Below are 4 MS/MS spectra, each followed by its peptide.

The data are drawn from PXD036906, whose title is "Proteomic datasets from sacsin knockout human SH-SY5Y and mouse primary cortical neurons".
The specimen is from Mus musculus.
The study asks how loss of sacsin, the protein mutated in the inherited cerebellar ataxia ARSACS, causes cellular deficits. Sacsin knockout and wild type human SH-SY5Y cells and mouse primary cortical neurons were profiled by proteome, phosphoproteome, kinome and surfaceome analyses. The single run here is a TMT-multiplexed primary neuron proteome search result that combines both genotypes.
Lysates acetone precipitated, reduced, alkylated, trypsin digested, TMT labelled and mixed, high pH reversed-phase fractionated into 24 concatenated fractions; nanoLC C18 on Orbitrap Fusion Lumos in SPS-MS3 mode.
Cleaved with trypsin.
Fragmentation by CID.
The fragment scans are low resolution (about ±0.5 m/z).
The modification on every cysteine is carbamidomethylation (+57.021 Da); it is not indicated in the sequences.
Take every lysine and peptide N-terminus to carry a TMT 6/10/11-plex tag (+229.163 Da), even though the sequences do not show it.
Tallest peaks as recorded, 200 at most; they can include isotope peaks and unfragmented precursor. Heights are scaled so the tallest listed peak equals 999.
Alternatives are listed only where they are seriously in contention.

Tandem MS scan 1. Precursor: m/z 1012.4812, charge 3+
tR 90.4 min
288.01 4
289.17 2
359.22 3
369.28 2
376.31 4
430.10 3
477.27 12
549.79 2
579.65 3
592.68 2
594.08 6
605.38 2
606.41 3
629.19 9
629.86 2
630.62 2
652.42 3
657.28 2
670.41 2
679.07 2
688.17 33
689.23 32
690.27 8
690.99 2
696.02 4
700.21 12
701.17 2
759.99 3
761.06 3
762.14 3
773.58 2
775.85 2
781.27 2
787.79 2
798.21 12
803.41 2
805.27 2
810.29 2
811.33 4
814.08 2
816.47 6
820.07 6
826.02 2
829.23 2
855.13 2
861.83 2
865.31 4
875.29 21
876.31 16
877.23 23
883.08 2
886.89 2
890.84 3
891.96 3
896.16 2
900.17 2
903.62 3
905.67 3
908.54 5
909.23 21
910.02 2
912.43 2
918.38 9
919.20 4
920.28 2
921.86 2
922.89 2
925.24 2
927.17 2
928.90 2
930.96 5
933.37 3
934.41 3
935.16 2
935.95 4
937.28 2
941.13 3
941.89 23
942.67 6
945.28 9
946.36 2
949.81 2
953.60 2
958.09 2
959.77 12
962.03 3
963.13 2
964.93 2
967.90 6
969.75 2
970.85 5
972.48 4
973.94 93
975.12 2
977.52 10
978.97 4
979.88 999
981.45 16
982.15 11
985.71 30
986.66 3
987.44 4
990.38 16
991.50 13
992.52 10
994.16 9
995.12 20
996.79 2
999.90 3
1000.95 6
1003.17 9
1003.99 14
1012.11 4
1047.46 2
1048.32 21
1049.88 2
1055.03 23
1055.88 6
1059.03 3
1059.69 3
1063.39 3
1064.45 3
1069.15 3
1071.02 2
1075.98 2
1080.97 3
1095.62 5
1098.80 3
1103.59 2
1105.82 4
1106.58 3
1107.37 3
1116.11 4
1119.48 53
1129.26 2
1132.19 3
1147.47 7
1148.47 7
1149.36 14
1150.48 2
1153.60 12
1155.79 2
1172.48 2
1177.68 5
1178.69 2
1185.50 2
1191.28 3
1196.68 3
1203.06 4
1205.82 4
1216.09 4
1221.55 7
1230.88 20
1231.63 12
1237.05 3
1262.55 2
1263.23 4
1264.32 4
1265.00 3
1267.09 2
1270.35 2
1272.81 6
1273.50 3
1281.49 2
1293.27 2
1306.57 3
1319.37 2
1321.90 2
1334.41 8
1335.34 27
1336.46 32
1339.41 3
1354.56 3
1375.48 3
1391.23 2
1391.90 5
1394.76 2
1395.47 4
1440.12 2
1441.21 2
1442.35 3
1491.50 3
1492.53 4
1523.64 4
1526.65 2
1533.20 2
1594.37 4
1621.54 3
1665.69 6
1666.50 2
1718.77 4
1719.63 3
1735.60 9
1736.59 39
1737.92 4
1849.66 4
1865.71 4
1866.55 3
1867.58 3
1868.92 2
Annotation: y6-H2O 909.23 | b14^2+ 941.89 | precursor-H3PO4^3+ 979.88 | y15-H2O^2+ 985.71 | b7 1048.32 | b16^2+ 1055.03 | b17^2+ 1119.48 | b20-H3PO4^2+ 1230.88
Sequences that fit:
* YNSPELDEEGYSIRPEEPGS[+79.9663]TK | 0.85
* other | 0.15
Chemical formula: C123[13C]8H202N29[15N]2O49P
Protein: SH3-containing GRB2-like protein 3-interacting protein 1 (Sgip1, Q8VD37)

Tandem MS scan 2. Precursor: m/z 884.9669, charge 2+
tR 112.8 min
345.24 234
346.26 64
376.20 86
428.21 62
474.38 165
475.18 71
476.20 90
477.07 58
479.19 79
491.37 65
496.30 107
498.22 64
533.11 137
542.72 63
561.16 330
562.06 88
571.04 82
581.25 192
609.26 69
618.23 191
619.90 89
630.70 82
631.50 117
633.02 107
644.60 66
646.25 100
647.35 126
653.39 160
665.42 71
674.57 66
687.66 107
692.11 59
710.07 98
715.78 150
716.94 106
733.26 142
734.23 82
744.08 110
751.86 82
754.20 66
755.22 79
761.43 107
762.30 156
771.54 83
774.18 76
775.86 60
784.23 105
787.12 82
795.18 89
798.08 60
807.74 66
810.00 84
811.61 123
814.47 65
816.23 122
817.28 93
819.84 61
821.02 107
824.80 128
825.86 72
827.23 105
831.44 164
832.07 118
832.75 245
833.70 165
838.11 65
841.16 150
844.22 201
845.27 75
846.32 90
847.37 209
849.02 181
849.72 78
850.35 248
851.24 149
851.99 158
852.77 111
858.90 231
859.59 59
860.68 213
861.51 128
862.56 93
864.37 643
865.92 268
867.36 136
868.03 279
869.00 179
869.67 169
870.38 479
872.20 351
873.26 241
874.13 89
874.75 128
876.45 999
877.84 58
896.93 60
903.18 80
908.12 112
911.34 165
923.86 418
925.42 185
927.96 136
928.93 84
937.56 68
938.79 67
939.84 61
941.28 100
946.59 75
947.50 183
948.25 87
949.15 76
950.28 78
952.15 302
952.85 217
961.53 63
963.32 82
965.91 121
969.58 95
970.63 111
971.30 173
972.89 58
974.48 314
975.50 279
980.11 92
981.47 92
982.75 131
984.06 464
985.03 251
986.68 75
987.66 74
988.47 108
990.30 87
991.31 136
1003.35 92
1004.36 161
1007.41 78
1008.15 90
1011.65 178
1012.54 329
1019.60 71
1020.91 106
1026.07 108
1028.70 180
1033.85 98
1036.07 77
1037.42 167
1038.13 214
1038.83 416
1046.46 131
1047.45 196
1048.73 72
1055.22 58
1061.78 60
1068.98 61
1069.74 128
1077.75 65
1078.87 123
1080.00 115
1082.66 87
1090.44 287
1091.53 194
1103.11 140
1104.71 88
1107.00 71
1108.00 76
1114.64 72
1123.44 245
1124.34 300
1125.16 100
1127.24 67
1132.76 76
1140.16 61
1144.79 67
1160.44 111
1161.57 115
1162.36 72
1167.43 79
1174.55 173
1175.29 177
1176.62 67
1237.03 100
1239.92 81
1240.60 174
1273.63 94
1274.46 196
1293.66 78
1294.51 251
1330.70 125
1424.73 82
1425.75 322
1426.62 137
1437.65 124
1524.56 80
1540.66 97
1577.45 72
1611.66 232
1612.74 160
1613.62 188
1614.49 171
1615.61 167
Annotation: b1 345.24 | b2 476.20 | y4-NH3 479.19 | y4 496.30 | b3 533.11 | y5 609.26 | b4 646.25 | b5 733.26 | b5 13C 734.23 | b6 846.32 | precursor-H2O^2+ 876.45 | b7 974.48 | y8-NH3 1019.60 | y9 1123.44 | b9 1273.63 | y11 1293.66 | y12 1424.73
Sequences that fit:
* DMGLSLQWLYSAR | 0.90
Chemical formula: C77[13C]4H126N19[15N]O22S
Protein: Transferrin receptor protein 1 (Tfrc, Q62351)

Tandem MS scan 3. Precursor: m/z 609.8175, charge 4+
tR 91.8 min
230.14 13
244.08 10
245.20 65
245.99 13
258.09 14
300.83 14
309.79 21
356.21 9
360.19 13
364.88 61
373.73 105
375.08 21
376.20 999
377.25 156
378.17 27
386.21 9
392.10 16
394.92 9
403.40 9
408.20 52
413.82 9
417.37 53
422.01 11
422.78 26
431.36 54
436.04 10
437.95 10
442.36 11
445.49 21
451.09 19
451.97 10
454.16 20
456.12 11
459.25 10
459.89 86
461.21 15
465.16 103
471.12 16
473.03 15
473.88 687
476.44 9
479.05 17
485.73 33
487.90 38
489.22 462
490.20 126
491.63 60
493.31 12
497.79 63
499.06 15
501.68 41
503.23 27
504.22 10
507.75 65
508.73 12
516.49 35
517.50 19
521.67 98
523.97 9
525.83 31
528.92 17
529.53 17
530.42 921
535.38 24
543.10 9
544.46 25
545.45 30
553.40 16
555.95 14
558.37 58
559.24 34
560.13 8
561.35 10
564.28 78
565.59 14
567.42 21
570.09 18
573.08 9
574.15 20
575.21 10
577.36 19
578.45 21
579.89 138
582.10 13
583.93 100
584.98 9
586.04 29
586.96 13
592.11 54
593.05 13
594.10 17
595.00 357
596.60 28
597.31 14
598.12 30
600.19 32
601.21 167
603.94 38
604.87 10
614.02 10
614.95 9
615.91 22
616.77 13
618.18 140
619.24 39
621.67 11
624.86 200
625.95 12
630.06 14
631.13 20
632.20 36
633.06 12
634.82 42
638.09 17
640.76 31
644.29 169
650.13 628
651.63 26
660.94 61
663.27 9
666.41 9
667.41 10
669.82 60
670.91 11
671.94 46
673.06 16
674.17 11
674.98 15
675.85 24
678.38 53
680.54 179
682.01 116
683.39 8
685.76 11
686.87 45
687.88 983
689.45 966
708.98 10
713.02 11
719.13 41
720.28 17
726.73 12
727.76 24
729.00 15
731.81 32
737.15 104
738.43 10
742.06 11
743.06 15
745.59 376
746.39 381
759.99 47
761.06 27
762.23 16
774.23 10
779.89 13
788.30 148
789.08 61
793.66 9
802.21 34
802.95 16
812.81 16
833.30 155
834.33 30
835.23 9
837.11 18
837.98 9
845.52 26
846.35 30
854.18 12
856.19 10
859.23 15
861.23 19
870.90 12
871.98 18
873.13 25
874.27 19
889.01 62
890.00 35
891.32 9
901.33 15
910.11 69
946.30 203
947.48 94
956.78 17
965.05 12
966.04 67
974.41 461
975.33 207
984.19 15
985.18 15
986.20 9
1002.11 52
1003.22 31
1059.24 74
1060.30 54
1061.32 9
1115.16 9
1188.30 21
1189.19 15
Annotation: y4^2+ 373.73 | y1 376.20 | y1 13C 377.25 | y2 489.22 | y2 13C 490.20 | b2 503.23 | b2 13C 504.22 | b7^2+ 530.42 | b8^2+ 595.00 | y3-NH3 or b3-NH3 601.21 | b3 618.18 | b3 13C 619.24 | y8^2+ 624.86 | y9^2+ 689.45 | y10^2+ 745.59 | y4 746.39 | b11^2+ 788.30 | b5 833.30 | b5 13C 834.33 | b6 946.30 | b6 13C 947.48 | y6 974.41 | y6 13C 975.33
Sequences that fit:
* SWDTNLIECNLDQELK | 0.99
Chemical formula: C100[13C]8H172N24[15N]2O35S
Protein: Microtubule-associated protein 1B (Map1b, P14873)

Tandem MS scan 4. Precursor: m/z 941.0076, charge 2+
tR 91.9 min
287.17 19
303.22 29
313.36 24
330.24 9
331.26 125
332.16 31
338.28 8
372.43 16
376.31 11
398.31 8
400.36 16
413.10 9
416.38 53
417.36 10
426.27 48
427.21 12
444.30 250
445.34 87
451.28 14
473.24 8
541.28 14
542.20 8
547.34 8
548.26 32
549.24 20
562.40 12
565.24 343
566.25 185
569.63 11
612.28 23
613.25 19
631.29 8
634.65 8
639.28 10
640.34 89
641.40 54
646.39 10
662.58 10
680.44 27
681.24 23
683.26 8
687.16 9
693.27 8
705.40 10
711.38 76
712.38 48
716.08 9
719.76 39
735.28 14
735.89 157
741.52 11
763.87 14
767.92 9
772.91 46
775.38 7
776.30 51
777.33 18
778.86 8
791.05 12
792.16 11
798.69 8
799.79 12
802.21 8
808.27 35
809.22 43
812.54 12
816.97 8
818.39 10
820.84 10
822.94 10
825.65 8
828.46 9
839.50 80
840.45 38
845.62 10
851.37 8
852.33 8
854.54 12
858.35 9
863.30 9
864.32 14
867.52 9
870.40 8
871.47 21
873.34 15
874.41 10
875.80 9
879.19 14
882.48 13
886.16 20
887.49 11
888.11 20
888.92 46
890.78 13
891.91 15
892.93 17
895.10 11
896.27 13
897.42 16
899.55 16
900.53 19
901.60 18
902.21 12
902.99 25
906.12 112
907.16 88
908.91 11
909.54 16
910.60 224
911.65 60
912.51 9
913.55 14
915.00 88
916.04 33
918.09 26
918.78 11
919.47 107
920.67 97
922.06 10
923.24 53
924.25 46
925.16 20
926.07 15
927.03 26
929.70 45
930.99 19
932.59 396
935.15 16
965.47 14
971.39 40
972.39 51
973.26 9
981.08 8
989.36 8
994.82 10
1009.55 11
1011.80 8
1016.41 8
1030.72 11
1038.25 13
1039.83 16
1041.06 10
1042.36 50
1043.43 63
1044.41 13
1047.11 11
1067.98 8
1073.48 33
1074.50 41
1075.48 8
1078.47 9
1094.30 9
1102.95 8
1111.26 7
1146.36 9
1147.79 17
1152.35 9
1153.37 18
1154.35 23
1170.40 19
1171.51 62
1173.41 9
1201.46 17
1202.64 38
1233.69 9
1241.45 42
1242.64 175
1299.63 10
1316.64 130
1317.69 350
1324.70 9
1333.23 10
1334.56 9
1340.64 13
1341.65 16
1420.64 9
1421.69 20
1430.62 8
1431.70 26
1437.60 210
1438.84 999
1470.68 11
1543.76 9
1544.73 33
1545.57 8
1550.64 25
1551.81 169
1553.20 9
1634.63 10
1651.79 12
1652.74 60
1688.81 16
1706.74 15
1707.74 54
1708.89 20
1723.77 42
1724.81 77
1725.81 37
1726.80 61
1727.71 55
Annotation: a1 303.22 | b1 331.26 | a2 416.38 | b2-H2O 426.27 | b2-H2O 13C 427.21 | b2 444.30 | b2 13C 445.34 | y4-NH3 548.26 | y4 565.24 | b4 640.34 | b5 711.38 | y6 808.27 | b6 839.50 | b6 13C 840.45 | b7 910.60 | b7 13C 911.65 | y7 971.39 | y8 1042.36 | b8 1073.48 | y10 1241.45 | b10 1316.64 | y12 1437.60 | y13 1550.64
Sequences that fit:
* TLPVAQAYQDNLYR | 0.99
Chemical formula: C82[13C]4H134N21[15N]O25
Protein: Protein TANC2 (Tanc2, A2A690)